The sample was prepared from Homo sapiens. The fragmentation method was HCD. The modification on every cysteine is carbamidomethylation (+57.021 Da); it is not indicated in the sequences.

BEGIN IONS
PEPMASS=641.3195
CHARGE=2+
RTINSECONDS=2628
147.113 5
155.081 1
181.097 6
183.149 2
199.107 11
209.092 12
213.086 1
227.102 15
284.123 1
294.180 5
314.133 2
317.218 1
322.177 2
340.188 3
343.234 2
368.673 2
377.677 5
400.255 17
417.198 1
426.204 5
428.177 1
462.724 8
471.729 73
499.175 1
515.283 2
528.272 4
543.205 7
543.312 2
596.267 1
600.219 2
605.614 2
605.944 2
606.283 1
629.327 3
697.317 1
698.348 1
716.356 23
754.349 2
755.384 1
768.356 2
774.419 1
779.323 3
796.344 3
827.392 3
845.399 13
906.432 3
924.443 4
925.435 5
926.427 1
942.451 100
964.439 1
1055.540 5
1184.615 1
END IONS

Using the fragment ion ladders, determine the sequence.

With a charge of 2+, the precursor at m/z 641.3195 amounts to 1280.624 Da as a neutral molecule.

The y series is read from the C-terminus and starts from water plus a proton (19.018):
y1 147.113: +128.095 = K
y3 343.234: +196.121 = a gap that fits P + V (order open)
y4 400.255: +57.021 = G
y5 515.283: +115.028 = D
y6 629.327: +114.044 = N
y7 716.356: +87.029 = S
y8 845.399: +129.043 = E
y9 942.451: +97.052 = P
y10 1055.540: +113.089 = L/I
From the end of the y ladder to the whole peptide (MH+): 226.09 = a gap that fits E + P (order open)

b ladder from the N-terminus, baseline proton = 1.007:
b2 227.102: +226.095 = a gap that fits E + P (order open)
b3 340.188: +113.086 = L/I

These singly charged ions give only part of the sequence: [226.095 Da]LPESNDG[196.121 Da]K. Leu and Ile weigh the same, so both are written L.

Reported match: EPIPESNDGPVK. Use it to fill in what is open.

- EP: calculated 226.095, observed 226.095
- PV: calculated 196.121, observed 196.121
Peptide mass: 1280.625 Da (calculated).

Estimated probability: 0.99
Explained peaks: 147.113 [y1], 343.234 [y3], 400.255 [y4], 515.283 [y5], 629.327 [y6], 716.356 [y7], 845.399 [y8], 942.451 [y9], 471.729 [y9^2+], 1055.540 [y10], 528.272 [y10^2+], 227.102 [b2], 340.188 [b3], 698.348 [y7-H2O], 827.392 [y8-H2O], 924.443 [y9-H2O], 462.724 [y9-H2O^2+], 209.092 [b2-H2O], 322.177 [b3-H2O], 199.107 [a2], 155.081 [internal-GP], 314.133 [internal-PES], 428.177 [internal-PESN], 543.205 [internal-PESND]